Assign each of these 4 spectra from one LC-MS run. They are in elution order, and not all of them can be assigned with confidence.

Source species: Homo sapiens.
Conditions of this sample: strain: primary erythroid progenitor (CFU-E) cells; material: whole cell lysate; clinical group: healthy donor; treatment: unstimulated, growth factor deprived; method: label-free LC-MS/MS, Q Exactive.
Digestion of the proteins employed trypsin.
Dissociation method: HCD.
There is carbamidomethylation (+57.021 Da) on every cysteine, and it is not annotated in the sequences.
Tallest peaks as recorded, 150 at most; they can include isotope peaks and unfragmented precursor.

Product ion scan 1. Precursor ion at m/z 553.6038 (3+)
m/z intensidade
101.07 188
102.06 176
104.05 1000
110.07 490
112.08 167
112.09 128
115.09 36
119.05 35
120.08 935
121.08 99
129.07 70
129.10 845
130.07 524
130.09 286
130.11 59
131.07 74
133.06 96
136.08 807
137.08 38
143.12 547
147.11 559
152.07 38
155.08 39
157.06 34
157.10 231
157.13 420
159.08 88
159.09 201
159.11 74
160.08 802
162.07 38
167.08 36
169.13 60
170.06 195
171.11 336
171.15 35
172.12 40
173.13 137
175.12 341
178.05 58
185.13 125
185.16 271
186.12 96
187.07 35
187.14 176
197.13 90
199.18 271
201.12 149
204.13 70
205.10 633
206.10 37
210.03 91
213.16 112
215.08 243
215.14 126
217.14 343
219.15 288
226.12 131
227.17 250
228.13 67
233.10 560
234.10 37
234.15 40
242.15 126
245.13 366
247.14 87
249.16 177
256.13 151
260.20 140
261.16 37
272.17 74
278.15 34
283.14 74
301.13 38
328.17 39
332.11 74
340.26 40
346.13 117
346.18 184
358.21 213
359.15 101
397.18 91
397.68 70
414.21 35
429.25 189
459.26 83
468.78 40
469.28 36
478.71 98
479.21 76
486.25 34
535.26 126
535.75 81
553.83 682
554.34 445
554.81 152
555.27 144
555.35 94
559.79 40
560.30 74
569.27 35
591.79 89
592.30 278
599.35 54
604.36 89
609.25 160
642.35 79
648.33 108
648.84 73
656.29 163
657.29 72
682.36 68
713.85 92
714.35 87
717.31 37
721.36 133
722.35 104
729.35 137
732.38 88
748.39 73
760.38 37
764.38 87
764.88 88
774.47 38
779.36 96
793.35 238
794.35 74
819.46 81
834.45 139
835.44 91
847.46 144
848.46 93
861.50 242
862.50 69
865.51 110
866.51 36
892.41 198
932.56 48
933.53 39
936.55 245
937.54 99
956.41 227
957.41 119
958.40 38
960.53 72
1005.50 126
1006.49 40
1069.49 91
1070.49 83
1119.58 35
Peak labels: 104.05 (imm(M)) | 110.07 (imm(H)) | 129.10 (y1-H2O) | 130.09 (y1-NH3) | 130.11 (y1-H2O+i) | 136.08 (imm(Y)) | 137.08 (imm(Y)+i) | 147.11 (y1) | 205.10 (a2) | 206.10 (a2+i) | 215.08 (b2-H2O) | 233.10 (b2) | 234.10 (b2+i) | 234.15 (y2) | 328.17 (TML-H2O internal) | 340.26 (LLL internal) | 346.13 (b3-H2O) | 346.18 (TML internal) | 358.21 (MLL internal) | 397.18 (y7^2) | 397.68 (y7^2+i) | 414.21 (LYH internal) | 459.26 (TMLL internal) | 478.71 (y8^2) | 479.21 (y8^2+i) | 535.26 (y9^2) | 535.75 (y9^2+i) | 559.79 (y10-CH4SO^2) | 569.27 (y5) | 591.79 (y10^2) | 648.33 (y11^2) | 656.29 (y6) | 657.29 (y6+i) | 713.85 (y12^2) | 714.35 (y12^2+i) | 729.35 (y7-CH4SO) | 732.38 (y13-CH4SO^2) | 764.38 (y13^2) | 764.88 (y13^2+i) | 793.35 (y7) | 794.35 (y7+i) | 892.41 (y8-CH4SO) | 956.41 (y8) | 957.41 (y8+i) | 1005.50 (y9-CH4SO) | 1069.49 (y9) | 1070.49 (y9+i)
Candidate: MTMLLLYHSTM[Oxidation]SSK [0.99]
Precursor mass error: +1.1 ppm | Bond coverage: 11 of 13 | Observed mass: 1657.790 Da

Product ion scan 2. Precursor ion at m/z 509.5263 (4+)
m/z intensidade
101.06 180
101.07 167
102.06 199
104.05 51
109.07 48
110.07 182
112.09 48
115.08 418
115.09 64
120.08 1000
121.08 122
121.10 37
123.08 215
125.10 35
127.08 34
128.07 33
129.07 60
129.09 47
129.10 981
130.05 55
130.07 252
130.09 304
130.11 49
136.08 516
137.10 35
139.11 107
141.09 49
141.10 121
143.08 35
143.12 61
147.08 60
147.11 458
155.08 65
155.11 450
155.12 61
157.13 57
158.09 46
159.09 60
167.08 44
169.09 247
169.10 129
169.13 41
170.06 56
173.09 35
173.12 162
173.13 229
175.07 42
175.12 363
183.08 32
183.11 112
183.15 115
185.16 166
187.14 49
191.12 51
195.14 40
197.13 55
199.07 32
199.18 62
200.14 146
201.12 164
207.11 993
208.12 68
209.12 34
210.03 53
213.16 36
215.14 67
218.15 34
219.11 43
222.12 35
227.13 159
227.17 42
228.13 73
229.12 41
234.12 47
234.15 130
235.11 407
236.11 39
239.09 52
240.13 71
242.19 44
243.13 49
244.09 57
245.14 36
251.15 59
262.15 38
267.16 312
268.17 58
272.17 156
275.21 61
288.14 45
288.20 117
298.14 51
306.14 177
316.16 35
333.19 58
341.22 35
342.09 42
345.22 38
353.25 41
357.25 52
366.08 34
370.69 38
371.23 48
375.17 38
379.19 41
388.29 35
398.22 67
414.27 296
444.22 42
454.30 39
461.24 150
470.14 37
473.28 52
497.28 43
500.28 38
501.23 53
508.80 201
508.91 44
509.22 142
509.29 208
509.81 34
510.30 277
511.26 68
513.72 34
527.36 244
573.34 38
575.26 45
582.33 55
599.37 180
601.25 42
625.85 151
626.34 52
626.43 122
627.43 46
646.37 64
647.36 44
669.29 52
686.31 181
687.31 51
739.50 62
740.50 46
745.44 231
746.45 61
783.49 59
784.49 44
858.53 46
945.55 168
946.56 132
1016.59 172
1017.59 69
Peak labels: 101.07 (imm(Q)) | 102.06 (imm(E)) | 120.08 (imm(F)) | 121.08 (imm(F)+i) | 129.10 (y1-H2O) | 130.09 (y1-NH3) | 147.11 (y1) | 173.12 (y4^3) | 183.11 (b2-NH3) | 200.14 (b2) | 275.21 (y2) | 306.14 (SFA internal) | 371.23 (ELK internal) | 388.29 (y3) | 473.28 (y8^2) | 500.28 (y9-NH3^2) | 501.23 (b9-H2O^2) | 573.34 (y10-H2O^2) | 582.33 (y10^2) | 625.85 (y11^2) | 646.37 (y5) | 669.29 (b6-NH3) | 686.31 (b6) | 687.31 (b6+i) | 745.44 (y6) | 746.45 (y6+i) | 858.53 (y7) | 945.55 (y8) | 946.56 (y8+i) | 1016.59 (y9) | 1017.59 (y9+i)
Candidate: AKQN[Deamidated]DQVSFASLVEELKK [0.45]; or AKQNDQ[Deamidated]VSFASLVEELKK [0.25]; or AKQ[Deamidated]NDQVSFASLVEELKK [0.20]
The fragments leave the site open.
Observed mass: 2034.076 Da

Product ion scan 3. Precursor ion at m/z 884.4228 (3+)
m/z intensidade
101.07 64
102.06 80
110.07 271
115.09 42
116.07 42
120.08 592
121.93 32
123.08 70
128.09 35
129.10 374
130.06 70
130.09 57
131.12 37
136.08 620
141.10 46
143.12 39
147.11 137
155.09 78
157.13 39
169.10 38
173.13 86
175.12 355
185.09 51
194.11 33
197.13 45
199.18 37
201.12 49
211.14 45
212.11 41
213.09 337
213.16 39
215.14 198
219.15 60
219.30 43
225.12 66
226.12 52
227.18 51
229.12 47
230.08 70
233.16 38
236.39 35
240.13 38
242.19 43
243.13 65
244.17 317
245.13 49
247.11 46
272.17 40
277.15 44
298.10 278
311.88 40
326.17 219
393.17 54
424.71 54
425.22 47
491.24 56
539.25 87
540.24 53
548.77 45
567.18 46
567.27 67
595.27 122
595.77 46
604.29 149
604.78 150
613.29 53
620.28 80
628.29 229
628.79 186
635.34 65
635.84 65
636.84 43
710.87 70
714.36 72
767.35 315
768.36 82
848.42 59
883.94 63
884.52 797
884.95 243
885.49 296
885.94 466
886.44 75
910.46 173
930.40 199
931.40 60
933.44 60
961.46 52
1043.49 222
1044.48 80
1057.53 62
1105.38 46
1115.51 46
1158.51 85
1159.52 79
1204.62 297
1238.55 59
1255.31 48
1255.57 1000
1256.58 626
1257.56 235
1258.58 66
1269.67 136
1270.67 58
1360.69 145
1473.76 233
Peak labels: 102.06 (a1) | 120.08 (imm(F)) | 136.08 (imm(Y)) | 175.12 (y1) | 185.09 (PD-CO internal) | 197.13 (VP internal) | 213.09 (PD internal) | 215.14 (a2) | 225.12 (b2-H2O) | 230.08 (ND internal) | 243.13 (b2) | 277.15 (LY internal) | 326.17 (PDL internal) | 491.24 (y4) | 604.29 (b10-H2O^2) | 604.78 (b10-NH3^2) | 613.29 (b10^2) | 620.28 (y5) | 628.29 (y10^2) | 628.79 (y10^2+i) | 714.36 (b6-H2O) | 767.35 (y6) | 768.36 (y6+i) | 930.40 (y7) | 931.40 (y7+i) | 933.44 (b16-H2O^2) | 961.46 (b8) | 1043.49 (y8) | 1044.48 (y8+i) | 1158.51 (y9) | 1159.52 (y9+i) | 1238.55 (y10-NH3) | 1255.57 (y10) | 1256.58 (y10+i)
Candidate: ELDKVFNDYTAVPDLYFENAMR at M+1 [0.90]
Bond coverage: 11 of 21 | Observed mass: 2650.247 Da (M+1 peak)

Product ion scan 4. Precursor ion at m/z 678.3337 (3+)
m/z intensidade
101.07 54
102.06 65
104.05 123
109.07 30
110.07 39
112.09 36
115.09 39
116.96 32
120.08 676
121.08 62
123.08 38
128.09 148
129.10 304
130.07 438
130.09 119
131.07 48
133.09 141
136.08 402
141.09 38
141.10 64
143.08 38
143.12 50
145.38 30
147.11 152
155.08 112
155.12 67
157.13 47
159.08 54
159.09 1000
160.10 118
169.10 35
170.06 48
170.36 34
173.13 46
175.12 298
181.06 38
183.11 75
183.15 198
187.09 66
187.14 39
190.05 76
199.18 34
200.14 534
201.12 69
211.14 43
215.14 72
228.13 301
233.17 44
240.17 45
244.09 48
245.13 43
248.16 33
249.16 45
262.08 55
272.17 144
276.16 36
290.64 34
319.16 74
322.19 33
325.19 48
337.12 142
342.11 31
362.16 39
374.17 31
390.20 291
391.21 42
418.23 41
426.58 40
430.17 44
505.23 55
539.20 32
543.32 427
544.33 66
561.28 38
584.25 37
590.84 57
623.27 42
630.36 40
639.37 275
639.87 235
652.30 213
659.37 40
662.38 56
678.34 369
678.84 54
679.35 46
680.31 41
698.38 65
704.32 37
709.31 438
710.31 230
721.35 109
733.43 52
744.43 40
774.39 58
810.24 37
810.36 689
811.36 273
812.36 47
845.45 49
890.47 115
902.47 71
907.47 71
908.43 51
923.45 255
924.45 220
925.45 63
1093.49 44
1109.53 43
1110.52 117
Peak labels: 102.06 (imm(E)) | 120.08 (imm(F)) | 121.08 (imm(F)+i) | 129.10 (y1-H2O) | 130.09 (y1-NH3) | 147.11 (y1) | 155.08 (GP internal) | 159.09 (imm(W)) | 160.10 (imm(W)+i) | 183.15 (PI-CO internal) | 187.09 (y4-NH3^2) | 187.14 (IT-CO internal) | 200.14 (a2) | 211.14 (PI internal) | 215.14 (IT internal) | 228.13 (b2) | 244.09 (NE internal) | 276.16 (y2) | 325.19 (PIN internal) | 390.20 (y4) | 430.17 (NEW internal) | 505.23 (y5) | 652.30 (y6) | 704.32 (y12-NH3^2) | 709.31 (y7) | 710.31 (y7+i) | 721.35 (b7-NH3) | 810.36 (y8) | 811.36 (y8+i) | 812.36 (y8+2i) | 923.45 (y9) | 924.45 (y9+i) | 925.45 (y9+2i) | 1093.49 (b9-NH3) | 1109.53 (y10) | 1110.52 (b9)
Candidate: NLGPINEWWITGFDGGEK [0.99]
Precursor mass error: +5.0 ppm | Bond coverage: 10 of 17 | Observed mass: 2031.979 Da